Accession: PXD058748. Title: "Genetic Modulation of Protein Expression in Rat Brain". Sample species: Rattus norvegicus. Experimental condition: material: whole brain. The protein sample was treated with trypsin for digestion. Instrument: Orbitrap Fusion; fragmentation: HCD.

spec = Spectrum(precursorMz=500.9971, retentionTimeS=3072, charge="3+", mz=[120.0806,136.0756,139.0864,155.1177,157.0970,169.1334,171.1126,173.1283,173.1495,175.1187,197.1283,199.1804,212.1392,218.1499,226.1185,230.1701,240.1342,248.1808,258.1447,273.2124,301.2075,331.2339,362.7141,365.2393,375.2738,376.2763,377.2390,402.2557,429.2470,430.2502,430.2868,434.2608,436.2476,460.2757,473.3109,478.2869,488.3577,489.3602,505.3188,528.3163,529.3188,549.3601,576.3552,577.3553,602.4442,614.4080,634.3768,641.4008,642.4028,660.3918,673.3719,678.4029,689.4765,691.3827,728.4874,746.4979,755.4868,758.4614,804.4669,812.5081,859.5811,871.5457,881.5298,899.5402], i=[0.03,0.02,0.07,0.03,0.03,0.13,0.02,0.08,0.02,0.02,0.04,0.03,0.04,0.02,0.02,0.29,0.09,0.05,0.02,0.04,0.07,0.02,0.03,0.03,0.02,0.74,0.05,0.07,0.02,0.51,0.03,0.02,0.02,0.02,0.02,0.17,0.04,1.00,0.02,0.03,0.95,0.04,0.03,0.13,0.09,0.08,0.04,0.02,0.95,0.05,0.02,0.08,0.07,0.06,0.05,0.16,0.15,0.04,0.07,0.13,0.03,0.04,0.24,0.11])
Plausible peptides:
1. (+229.16)-AEVILGSIIK(+229.16) 0.99
Mods: a TMT 6/10/11-plex tag on the N-terminus and a TMT 6/10/11-plex tag on K10 | Formula: C64[13C]8H127N13[15N]2O18 | Mass error: +0.1 ppm | Explained intensity: 78% | Bond coverage: 9 of 9 | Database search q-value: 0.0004 | From protein: Voltage-gated potassium channel subunit beta-1 (Kcnab1, P63144)
Annotation:
| m/z | ion |
|---|---|
| 171.11 | internal LG |
| 230.17 | tag ion |
| 240.13 | internal LGS-H2O |
| 258.14 | internal LGS |
| 273.21 | a1 |
| 301.21 | b1 |
| 365.24 | y5-NH3^2+ |
| 376.28 | y1 |
| 402.26 | a2 |
| 430.25 | b2 |
| 489.36 | y2 |
| 529.32 | b3 |
| 602.44 | y3 |
| 614.41 | a4 |
| 642.40 | b4 |
| 689.48 | y4 |
| 728.49 | y5-H2O |
| 746.50 | y5 |
| 755.49 | b5 |
| 812.51 | b6 |
| 859.58 | y6 |
| 871.55 | a7 |
| 881.53 | b7-H2O |
| 899.54 | b7 |